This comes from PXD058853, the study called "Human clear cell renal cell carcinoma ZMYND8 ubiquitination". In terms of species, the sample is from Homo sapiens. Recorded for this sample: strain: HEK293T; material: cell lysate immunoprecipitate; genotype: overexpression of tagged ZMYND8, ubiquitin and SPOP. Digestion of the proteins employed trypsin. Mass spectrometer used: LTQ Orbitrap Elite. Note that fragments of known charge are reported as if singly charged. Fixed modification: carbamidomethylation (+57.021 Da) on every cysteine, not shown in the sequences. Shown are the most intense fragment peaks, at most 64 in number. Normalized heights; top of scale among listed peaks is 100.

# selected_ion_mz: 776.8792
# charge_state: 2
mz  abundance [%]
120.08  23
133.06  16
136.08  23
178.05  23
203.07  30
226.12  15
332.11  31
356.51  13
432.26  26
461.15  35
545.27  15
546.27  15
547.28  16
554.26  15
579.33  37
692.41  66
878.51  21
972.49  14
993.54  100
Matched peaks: 432.26 -> y4, 579.33 -> y5, 692.41 -> y6, 878.51 -> y8, 993.54 -> y9, 203.07 -> b2, 332.11 -> b3, 461.15 -> b4, 120.08 -> imm F
Proposed peptides:
  SDEEVDSVLFGSLR - very high, 99%
Formula: C66H105N17O26
Share of listed intensity explained: 69%
Bond coverage: 8 of 13
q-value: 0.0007
Protein: Helicase-like transcription factor (HLTF, Q14527)
Order taken from the database: S1-D2, S7-V8, G11-R14